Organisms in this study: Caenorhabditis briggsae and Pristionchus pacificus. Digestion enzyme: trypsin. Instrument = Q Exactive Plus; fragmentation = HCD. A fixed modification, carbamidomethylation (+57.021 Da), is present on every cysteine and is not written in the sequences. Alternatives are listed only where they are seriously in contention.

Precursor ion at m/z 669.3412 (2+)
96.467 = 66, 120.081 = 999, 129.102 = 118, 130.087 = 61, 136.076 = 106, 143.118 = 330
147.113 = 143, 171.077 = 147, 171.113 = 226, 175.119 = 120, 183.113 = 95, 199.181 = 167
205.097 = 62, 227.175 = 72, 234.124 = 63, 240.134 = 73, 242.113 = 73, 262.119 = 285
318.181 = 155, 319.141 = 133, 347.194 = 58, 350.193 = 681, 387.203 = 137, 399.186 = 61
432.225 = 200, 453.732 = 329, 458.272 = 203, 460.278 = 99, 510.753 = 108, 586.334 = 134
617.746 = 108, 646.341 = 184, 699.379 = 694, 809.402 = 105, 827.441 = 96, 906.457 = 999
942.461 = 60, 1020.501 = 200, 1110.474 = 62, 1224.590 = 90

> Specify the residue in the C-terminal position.
Residue: lysine (K).

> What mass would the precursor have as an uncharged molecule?
1336.668 Da, found by subtracting 1.00728 from the m/z and multiplying the difference by 2.

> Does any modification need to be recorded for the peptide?
No, none.

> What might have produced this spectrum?
LGFNPYGELAEK
How sure: 0.99
Next best: none close

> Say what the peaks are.
120.081 imm. F; 906.457 y8; 143.118 a2; 453.732 y8(2+); 262.119 internal-FN; 171.113 b2; 432.225 b4; 1020.501 y9; 646.341 y6; 318.181 b3; 147.113 y1; 319.141 internal-GFN; 129.102 y1-H2O; 510.753 y9(2+); 136.076 imm. Y; 809.402 y7; 460.278 y4; 1224.590 y11; 234.124 internal-FN-CO; 205.097 internal-GF; 130.087 y1-NH3; 347.194 y3